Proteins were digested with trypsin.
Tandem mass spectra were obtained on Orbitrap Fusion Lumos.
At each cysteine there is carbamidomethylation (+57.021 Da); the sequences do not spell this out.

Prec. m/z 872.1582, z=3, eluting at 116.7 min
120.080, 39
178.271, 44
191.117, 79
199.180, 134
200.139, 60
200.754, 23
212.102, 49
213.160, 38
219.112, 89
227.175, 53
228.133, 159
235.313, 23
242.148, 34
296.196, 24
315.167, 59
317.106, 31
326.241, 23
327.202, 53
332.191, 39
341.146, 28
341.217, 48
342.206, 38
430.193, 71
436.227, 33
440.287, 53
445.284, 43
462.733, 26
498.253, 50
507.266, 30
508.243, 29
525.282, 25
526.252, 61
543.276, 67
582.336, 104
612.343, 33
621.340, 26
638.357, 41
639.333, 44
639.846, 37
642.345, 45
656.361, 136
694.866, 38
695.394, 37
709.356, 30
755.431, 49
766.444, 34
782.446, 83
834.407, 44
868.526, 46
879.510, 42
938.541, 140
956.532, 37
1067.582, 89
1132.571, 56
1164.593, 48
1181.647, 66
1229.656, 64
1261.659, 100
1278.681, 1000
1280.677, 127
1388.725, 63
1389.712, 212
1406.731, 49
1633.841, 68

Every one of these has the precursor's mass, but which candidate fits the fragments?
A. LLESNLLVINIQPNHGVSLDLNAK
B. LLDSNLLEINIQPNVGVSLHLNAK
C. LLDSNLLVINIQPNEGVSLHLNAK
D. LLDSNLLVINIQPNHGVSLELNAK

The answer is LLDSNLLVINIQPNEGVSLHLNAK, option C.

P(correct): 0.99
Fragment annotation:
| m/z | ion |
|---|---|
| 1278.681 | y12 |
| 1389.712 | y13-NH3 |
| 228.133 | internal-NL |
| 938.541 | y9 |
| 656.361 | b6 |
| 199.180 | a2 |
| 582.336 | y5 |
| 1261.659 | y12-NH3 |
| 1067.582 | y10 |
| 782.446 | y7 |
| 430.193 | internal-LDSN |
| 1633.841 | y15 |
| 543.276 | b5 |
| 1181.647 | y11 |
| 1388.725 | y13-H2O |
| 526.252 | b5-NH3 |
| 200.139 | y2-H2O |
| 315.167 | y3-NH3 |
| 440.287 | internal-NLLV |
| 227.175 | b2 |
| 327.202 | internal-VIN |
| 1406.731 | y13 |
| 212.102 | internal-PN |
| 1164.593 | y11-NH3 |
| 341.217 | internal-NLL |
| 868.526 | b8 |
| 639.333 | b6-NH3 |
| 445.284 | y4 |
| 638.357 | b6-H2O |
| 332.191 | y3 |
| 342.206 | b3 |
| 694.866 | y13-H2O++ |
| 213.160 | internal-LV |
| 639.846 | y12++ |
| 242.148 | internal-IQ |
| 436.227 | internal-HLNA |
| 317.106 | internal-DSN |
| 341.146 | internal-PNE |
| 525.282 | y10-H2O++ |
| 326.241 | internal-LLV |